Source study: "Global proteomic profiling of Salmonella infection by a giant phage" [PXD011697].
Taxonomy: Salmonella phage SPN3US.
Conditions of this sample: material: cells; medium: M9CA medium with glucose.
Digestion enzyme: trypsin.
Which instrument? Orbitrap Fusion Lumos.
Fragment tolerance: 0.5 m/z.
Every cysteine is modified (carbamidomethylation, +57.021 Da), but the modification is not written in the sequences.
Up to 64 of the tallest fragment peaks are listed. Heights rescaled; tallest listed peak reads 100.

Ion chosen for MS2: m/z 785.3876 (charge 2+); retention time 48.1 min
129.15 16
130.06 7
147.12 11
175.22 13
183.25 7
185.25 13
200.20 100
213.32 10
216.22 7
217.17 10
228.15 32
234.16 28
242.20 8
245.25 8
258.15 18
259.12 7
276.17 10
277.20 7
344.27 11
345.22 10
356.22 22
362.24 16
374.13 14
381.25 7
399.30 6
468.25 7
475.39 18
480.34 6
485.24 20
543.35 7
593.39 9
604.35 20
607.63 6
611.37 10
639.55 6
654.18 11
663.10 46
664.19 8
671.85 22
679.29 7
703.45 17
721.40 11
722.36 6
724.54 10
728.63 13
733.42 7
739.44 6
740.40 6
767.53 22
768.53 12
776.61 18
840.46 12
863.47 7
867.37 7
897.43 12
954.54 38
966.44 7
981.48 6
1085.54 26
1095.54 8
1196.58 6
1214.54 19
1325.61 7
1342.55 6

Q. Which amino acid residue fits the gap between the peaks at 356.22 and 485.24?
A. The gap comes to 129.02. The residue that fits is glutamate (E), residue mass 129.04.

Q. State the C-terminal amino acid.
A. K = lysine.

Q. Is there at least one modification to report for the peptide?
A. No.

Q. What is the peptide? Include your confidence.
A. NIQEMGGHVEIQSK
Assignment confidence: 99%

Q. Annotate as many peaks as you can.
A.
129.15  y1-H2O+
147.12  y1+
200.20  a2+
216.22  y2-H2O+
217.17  y2-NH3+
228.15  b2+
234.16  y2+
344.27  y3-H2O+
356.22  b3+
362.24  y3+
468.25  b4-NH3+
475.39  y4+
485.24  b4+
543.35  y10++
604.35  y5+
663.10  y12-H2O++
671.85  y12++
703.45  y6+
728.63  y13++
776.61  precursor-H2O++
840.46  y7+
867.37  b8+
897.43  y8+
954.54  y9+
966.44  b9+
1085.54  y10+
1095.54  b10+
1196.58  y11-H2O+
1214.54  y11+
1325.61  y12-NH3+
1342.55  y12+

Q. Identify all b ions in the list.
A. b2, b3, b4, b8, b9 and b10.

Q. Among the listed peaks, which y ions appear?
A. y1, y2, y3, y4, y5, y6, y7, y8, y9, y10, y11, y12 and y13.